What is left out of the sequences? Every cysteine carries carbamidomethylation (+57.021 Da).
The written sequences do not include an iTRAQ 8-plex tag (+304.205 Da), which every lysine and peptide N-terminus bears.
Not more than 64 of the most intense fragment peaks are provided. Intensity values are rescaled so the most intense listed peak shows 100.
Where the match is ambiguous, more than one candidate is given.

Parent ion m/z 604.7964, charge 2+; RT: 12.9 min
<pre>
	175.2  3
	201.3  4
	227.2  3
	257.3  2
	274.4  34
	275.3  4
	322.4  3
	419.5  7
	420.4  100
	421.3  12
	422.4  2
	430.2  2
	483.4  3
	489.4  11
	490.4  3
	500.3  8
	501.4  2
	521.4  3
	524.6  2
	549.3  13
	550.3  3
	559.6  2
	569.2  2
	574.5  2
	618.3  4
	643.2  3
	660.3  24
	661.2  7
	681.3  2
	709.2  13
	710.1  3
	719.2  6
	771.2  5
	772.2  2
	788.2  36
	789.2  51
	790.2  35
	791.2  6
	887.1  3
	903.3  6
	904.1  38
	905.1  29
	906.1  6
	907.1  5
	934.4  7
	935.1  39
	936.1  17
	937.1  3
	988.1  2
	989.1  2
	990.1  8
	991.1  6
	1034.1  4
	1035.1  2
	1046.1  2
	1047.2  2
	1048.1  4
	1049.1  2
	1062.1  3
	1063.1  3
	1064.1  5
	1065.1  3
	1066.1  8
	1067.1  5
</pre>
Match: DECPEVR 95%
PTMs: only the fixed ones; Formula: C42[13C]7H81N14[15N]O18S; Precursor error: -2.3 ppm; Explained intensity: 58%; Cleavages seen: 5 of 6; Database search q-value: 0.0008; Precursor neutral mass: 1207.578 Da
Annotated peaks:
  420.4 b1+
  789.2 y6+
  935.1 b5+
  788.2 b4-H2O+
  274.4 y2+
  660.3 y5+
  936.1 b5+ isotope
  709.2 b3+
  549.3 b2+
  421.3 b1+ isotope
  500.3 y4+
  661.2 y5+ isotope
  550.3 b2+ isotope
  521.4 a2+
  710.1 b3+ isotope
  175.2 y1+
  643.2 y5-NH3+
  681.3 a3+
  501.4 y4+ isotope

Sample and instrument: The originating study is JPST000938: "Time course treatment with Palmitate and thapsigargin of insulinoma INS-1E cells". The sample was prepared from Rattus rattus. The sample: material: INS-1E insulinoma cells; strain: INS-1E. Digestion enzyme: trypsin. The fragmentation method was CID, and the measurements were made on LTQ Orbitrap Velos. Fragment m/z values are accurate only to about 0.5.